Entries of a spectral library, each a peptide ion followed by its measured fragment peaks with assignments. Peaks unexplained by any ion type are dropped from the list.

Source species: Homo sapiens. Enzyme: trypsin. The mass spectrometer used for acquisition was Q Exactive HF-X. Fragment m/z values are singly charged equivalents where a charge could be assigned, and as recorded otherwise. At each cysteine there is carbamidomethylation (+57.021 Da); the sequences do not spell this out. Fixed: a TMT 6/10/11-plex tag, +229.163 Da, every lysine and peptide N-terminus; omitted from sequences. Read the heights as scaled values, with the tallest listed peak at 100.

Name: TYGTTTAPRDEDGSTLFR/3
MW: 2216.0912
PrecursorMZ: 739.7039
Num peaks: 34
120.08 8 F immonium
136.08 4 Y immonium
158.09 5 y1-NH3
175.12 24 y1
230.17 31 cleaved tag
303.22 4 a1
305.16 6 y2-NH3
322.19 3 y2
331.22 6 b1
435.27 4 y3
551.30 3 b3
652.35 5 b4
680.37 23 y6
753.40 5 b5
795.40 4 y7
836.44 6 b6-H2O
854.45 6 b6
924.44 4 y8
1039.47 6 y9
1178.55 3 y10-NH3
1275.60 13 y11-NH3
1293.67 5 b10
1537.74 17 b12
1594.76 3 b13
1663.78 3 b14-H2O
1681.79 5 b14
1723.83 4 y16
1754.84 8 a15
1764.82 7 b15-H2O
1782.84 9 b15
1867.93 4 a16
1886.89 6 y17
1895.92 5 b16
2217.11 100 p
How sure: 99%